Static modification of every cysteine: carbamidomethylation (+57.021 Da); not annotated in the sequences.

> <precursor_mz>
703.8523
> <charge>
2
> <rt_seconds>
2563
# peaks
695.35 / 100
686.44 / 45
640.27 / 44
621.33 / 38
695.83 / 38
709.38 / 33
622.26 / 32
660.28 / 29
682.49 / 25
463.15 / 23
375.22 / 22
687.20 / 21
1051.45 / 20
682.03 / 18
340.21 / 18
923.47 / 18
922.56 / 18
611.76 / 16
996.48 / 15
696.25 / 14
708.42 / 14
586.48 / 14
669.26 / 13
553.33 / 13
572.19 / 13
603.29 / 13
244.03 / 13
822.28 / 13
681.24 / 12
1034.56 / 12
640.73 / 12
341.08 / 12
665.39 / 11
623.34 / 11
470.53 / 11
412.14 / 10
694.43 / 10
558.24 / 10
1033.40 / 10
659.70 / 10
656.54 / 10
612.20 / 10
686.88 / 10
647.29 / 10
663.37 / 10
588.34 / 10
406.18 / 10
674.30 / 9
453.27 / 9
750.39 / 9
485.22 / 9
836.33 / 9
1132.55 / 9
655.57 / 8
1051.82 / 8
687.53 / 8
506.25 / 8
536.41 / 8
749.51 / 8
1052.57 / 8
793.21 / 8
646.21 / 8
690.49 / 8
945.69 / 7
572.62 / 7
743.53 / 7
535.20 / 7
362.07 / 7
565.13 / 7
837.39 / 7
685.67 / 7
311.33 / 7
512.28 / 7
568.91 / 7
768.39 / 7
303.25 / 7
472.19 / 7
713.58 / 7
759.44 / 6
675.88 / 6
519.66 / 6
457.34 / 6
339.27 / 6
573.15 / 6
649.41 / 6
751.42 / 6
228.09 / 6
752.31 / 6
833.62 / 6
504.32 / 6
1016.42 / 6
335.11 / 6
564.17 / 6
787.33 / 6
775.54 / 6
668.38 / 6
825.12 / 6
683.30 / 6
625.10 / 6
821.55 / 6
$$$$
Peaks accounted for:
335.11: y(2) +CR
406.18: y(3) +A
621.33: y(6) +GTG
708.42: y(7) +S
821.55: y(8) +L
922.56: y(9) +T
485.22: b(5)
586.48: b(6) +T
690.49: y(7)-H2O
339.27: b(4)-H2O
682.49: b(7)-NH3
457.34: a(5)
695.83: prec-NH3^2
683.30: b(7)-NH3 M+1
Likeliest peptide: VGTVQTLSGTGACR
Match confidence: 99%
PTMs: only the fixed ones
Monoisotopic mass: 1405.6984 Da
Cleavages seen: 6 of 13
Observed mass: 1405.690 Da
Order not shown by the fragments: V1-Q5, G9-G11, C13-R14

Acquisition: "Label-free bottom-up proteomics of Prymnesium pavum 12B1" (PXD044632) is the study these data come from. Sample origin: Prymnesium parvum. Proteins were proteolysed with trypsin. Instrument and fragmentation method: Orbitrap Fusion, CID. The fragment scans are low resolution (about ±0.5 m/z).